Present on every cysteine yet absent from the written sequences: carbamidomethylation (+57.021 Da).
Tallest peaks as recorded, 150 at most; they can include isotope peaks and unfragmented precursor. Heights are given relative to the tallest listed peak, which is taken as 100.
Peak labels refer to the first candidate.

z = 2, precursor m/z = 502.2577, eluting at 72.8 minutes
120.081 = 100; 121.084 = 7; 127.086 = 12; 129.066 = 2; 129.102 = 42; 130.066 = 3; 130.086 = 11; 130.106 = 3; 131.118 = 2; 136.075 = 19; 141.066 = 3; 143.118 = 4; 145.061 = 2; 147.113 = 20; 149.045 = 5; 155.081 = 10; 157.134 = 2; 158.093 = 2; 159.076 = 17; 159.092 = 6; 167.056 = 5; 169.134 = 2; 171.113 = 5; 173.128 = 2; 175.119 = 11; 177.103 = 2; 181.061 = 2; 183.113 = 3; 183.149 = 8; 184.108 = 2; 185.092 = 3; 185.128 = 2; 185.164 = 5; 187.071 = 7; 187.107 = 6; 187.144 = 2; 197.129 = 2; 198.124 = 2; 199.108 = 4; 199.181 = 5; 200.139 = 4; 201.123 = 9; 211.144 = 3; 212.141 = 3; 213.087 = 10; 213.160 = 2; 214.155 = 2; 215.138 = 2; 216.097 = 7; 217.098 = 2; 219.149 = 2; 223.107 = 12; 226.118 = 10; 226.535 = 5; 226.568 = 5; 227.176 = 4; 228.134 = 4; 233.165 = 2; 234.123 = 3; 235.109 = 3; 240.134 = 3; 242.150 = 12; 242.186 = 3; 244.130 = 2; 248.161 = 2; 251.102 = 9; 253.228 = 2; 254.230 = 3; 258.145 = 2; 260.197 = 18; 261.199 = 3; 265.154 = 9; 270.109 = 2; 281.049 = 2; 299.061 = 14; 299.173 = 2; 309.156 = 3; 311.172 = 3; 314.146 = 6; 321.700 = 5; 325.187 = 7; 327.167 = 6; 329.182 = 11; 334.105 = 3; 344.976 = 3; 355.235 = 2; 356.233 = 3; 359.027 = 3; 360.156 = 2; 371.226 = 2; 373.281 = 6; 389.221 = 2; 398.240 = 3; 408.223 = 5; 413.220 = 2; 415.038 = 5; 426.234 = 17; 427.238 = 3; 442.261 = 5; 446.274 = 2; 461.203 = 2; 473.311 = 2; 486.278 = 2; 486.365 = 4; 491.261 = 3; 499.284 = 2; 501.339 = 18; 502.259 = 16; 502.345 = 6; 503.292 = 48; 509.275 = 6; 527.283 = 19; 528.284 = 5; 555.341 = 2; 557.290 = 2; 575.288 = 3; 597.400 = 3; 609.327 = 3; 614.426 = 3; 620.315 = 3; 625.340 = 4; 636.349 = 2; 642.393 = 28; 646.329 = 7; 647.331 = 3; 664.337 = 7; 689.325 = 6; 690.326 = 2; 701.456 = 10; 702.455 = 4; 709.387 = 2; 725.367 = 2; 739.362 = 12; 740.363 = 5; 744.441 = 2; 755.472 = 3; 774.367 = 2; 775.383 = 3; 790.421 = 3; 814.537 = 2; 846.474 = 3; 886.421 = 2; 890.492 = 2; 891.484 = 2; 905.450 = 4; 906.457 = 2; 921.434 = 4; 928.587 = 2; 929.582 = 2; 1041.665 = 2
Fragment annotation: 120.081 [F immonium], 121.084 [F immonium iso1], 171.113 [a2], 199.108 [b2], 265.154 [y2], 299.173 [a3], 309.156 [b3-H2O], 311.172 [int. QVT-H2O], 325.187 [int. PQV], 327.167 [b3], 329.182 [int. QVT], 360.156 [int. PDF], 398.240 [a4], 408.223 [b4-H2O], 426.234 [b4], 427.238 [b4 iso1], 461.203 [int. TPDF], 499.284 [a5], 502.259 [parent(2+)], 509.275 [b5-H2O], 527.283 [b5], 528.284 [b5 iso1], 739.362 [b7], 740.363 [b7 iso1]
Putative peptide: TPQVTPDFV
Match probability: 0.60
Close rivals: -
Precursor neutral mass: 1002.501 Da

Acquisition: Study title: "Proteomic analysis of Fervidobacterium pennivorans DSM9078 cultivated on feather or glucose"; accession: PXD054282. The sample was prepared from Fervidobacterium pennivorans DSM 9078. Experimental condition: strain: DSM 9078; genome: CP003260. Digestion: trypsin. Instrument for these spectra: Orbitrap Exploris 480.